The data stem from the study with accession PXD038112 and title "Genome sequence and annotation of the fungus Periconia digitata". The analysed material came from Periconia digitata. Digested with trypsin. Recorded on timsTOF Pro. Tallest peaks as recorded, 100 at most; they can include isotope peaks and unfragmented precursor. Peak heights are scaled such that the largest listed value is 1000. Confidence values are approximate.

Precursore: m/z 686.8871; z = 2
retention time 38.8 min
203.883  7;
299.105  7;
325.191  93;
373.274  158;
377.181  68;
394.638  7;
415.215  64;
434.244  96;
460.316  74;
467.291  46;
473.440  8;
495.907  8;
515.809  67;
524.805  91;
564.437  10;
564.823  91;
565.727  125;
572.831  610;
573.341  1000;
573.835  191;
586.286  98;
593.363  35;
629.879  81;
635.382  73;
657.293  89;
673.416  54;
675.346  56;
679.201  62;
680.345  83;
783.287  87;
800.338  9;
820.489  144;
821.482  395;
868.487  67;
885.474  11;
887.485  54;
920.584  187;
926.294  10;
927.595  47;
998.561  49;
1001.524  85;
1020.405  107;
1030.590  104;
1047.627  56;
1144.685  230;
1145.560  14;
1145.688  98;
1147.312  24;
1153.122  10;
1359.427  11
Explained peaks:
373.274 y3
460.316 y4
515.809 y9-NH3 2+
572.831 y10 2+
673.416 y6
820.489 y7
1030.590 y9-NH3
1047.627 y9
1144.685 y10
1145.688 y10 iso1
Peptide: DIPQVFNVSLLK
Posterior probability: 99%
Modifications: none
Calculated mass: 1371.7762 Da
Mass error: -12.1 ppm
Matched intensity: 30%
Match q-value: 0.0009
Protein's organism: Periconia digitata
Observed mass: 1371.760 Da